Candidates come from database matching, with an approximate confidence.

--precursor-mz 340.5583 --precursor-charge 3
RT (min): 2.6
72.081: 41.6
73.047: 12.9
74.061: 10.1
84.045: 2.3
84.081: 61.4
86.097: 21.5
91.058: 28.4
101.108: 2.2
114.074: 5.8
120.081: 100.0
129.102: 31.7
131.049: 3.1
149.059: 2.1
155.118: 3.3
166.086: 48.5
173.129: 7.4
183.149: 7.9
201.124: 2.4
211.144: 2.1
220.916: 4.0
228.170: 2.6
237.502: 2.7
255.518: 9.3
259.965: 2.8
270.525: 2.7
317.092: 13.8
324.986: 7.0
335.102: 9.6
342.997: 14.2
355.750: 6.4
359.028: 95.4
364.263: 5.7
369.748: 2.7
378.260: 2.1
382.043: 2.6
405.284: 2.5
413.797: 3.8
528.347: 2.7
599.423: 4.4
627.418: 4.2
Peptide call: KVKAKSIVF (prob. 90%)
Modified residues: none | Elemental formula: C49H86N12O11 | Calculated monoisotopic mass: 1018.6539 Da | Precursor mass error: -0.8 ppm | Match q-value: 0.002 | Protein: GTP-binding nuclear protein Ran (RAN, P62826) | Measured neutral mass: 1018.653 Da
What each peak is: 120.081 [imm. F]; 84.081 [imm. K-NH3]; 166.086 [y1]; 72.081 [imm. V]; 86.097 [imm. L/I]; 369.748 [b7-NH3²⁺]; 228.170 [b2]; 101.108 [a1]; 378.260 [b7²⁺]; 211.144 [b2-NH3]

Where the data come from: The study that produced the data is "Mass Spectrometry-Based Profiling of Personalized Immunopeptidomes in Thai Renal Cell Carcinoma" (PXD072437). Organism: Homo sapiens. Sample details: material: kidney tumour tissue; clinical group: renal cell carcinoma; extract: HLA class I immunopeptides (W6/32 immunoprecipitation); fraction: 2. These peptides were analyzed without prior protease digestion. The mass spectrometer was Q Exactive HF.